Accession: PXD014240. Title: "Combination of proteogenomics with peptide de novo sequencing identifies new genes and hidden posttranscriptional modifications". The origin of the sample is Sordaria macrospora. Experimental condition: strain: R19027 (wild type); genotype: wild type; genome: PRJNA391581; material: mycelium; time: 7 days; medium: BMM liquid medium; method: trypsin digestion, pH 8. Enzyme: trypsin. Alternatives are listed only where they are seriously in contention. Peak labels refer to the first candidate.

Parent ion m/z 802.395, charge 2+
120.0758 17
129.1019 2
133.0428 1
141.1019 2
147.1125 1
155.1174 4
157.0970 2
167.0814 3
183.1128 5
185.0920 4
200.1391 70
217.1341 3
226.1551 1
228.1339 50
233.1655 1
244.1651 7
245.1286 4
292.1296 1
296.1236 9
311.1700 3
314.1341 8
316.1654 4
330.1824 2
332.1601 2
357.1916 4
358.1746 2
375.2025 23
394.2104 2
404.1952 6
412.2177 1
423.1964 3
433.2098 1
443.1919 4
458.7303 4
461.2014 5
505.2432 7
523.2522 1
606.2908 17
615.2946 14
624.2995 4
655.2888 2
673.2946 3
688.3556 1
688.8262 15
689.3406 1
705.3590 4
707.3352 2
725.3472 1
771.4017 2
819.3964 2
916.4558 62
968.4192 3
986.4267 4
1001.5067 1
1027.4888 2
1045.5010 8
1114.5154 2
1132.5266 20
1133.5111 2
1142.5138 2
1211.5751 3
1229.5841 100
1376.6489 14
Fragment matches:
129.1019 → y1-H2O
133.0428 → C(cam) immonium
147.1125 → y1
157.0970 → internal-PS-CO
167.0814 → internal-PS-H2O
185.0920 → internal-PS
200.1391 → a2
217.1341 → internal-FP-CO
226.1551 → y2-H2O
228.1339 → b2
244.1651 → y2
245.1286 → internal-FP
296.1236 → internal-PSE-H2O
311.1700 → internal-PNV
314.1341 → internal-PSE
332.1601 → internal-FPS
357.1916 → b3-H2O
358.1746 → b3-NH3
375.2025 → b3
404.1952 → y3
412.2177 → internal-PNVT
458.7303 → y8 2+
461.2014 → internal-FPSE
505.2432 → y4
523.2522 → y9 2+
606.2908 → y5
615.2946 → y11 2+
624.2995 → internal-PSEPNV
673.2946 → internal-PNVTTC(cam)
688.8262 → y12 2+
705.3590 → y6
819.3964 → y7
916.4558 → y8
1027.4888 → y9-H2O
1045.5010 → y9
1114.5154 → y10-H2O
1132.5266 → y10
1211.5751 → y11-H2O
1229.5841 → y11
1376.6489 → y12
Suggested sequence: NIFPSEPNVTTC(cam)PK
Chance of being right: 99%
Next best: nothing close
Monoisotopic mass: 1602.7712 Da
Share of listed intensity explained: 88%
Bond coverage: 12 of 13
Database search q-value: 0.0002
Source protein: Uncharacterized protein (SMACR_01839, A0A8S9A0M4)
Species: Sordaria macrospora
Observed mass: 1602.775 Da
Cleavage: one end was not made by the enzyme
Residues whose order the peaks leave open: N1-I2